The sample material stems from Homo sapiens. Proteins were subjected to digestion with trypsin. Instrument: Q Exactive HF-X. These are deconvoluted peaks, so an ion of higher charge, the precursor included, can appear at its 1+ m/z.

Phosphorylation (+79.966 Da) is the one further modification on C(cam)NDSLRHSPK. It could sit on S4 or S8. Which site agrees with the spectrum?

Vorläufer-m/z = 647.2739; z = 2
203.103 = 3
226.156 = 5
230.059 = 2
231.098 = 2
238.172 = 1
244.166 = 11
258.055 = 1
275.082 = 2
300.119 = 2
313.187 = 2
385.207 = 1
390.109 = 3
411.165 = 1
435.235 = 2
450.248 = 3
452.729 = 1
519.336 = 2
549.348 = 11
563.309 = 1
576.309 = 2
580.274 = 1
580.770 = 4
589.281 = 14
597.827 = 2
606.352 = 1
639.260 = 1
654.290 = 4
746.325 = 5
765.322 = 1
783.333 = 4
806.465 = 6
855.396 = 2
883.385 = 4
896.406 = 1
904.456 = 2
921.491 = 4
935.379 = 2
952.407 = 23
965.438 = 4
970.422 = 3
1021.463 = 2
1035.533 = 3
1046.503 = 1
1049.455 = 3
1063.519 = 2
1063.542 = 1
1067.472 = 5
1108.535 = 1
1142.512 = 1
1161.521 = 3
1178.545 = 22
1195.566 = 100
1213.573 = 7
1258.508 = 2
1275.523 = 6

The site that agrees with y3 at 411.165, b6 at 746.325 and b7 at 883.385 is S8 and not S4. The modification resides on S8; written in full, C(cam)NDSLRHS(ph)PK.

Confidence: 99%
Marked peaks:
- 226.156: y2-18
- 244.166: y2
- 258.055: b2-17
- 275.082: b2
- 313.187: y3-98
- 390.109: b3
- 411.165: y3
- 450.248: y4-98
- 452.729: y7(2+)
- 606.352: y5-98
- 746.325: b6
- 806.465: y7-98
- 855.396: a7
- 883.385: b7
- 921.491: y8-98
- 952.407: b8-98
- 1035.533: y9-98
- 1049.455: b9-98